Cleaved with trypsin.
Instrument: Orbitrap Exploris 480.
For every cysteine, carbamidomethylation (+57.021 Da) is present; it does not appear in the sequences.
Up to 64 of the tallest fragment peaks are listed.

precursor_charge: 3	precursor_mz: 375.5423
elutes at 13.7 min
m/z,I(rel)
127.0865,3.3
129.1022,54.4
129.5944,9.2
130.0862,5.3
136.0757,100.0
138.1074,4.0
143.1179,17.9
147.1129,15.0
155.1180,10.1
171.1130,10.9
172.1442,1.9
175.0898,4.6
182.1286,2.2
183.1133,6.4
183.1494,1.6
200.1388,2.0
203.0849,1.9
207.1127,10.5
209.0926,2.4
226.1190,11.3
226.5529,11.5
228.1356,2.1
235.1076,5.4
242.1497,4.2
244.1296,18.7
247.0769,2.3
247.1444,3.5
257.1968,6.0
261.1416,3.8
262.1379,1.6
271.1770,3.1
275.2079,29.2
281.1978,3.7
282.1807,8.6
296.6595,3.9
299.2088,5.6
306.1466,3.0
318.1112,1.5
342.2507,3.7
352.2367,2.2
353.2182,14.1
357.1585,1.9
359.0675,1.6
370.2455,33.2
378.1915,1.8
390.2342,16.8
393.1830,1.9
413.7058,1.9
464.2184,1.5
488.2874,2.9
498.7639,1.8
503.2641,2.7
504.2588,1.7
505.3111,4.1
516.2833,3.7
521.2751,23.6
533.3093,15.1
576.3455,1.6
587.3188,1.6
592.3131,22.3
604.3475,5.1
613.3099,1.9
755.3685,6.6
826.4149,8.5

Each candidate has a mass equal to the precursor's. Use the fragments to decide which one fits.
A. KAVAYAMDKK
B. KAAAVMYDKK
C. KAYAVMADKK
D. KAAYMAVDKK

(A)
b and y ions matched to peaks: 18 for A, 7 for B, 9 for C and 7 for D.

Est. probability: 99%
What each peak is:
| m/z | ion |
|---|---|
| 129.10 | y1-H2O |
| 129.59 | y2-NH3++ |
| 130.09 | y1-NH3 |
| 136.08 | imm. Y |
| 138.11 | y2++ |
| 143.12 | internal AV-CO |
| 147.11 | y1 |
| 171.11 | internal AV |
| 172.14 | a2 |
| 175.09 | internal AM-CO |
| 182.13 | b2-H2O |
| 183.11 | b2-NH3 |
| 200.14 | b2 |
| 203.08 | internal AM |
| 207.11 | internal AY-CO |
| 235.11 | internal AY |
| 242.15 | internal AVA |
| 244.13 | internal DK |
| 247.08 | internal MD |
| 257.20 | y2-H2O |
| 261.14 | y4++ |
| 275.21 | y2 |
| 281.20 | b3-H2O |
| 282.18 | b3-NH3 |
| 296.66 | y5++ |
| 299.21 | b3 |
| 306.15 | internal AYA |
| 318.11 | internal AMD |
| 342.25 | a4 |
| 352.24 | b4-H2O |
| 353.22 | b4-NH3 |
| 370.25 | b4 |
| 378.19 | y6++ |
| 390.23 | y3 |
| 413.71 | y7++ |
| 498.76 | y9++ |
| 503.26 | y4-H2O |
| 505.31 | a5 |
| 516.28 | b5-NH3 |
| 521.28 | y4 |
| 533.31 | b5 |
| 587.32 | b6-NH3 |
| 592.31 | y5 |
| 604.35 | b6 |
| 755.37 | y6 |
| 826.41 | y7 |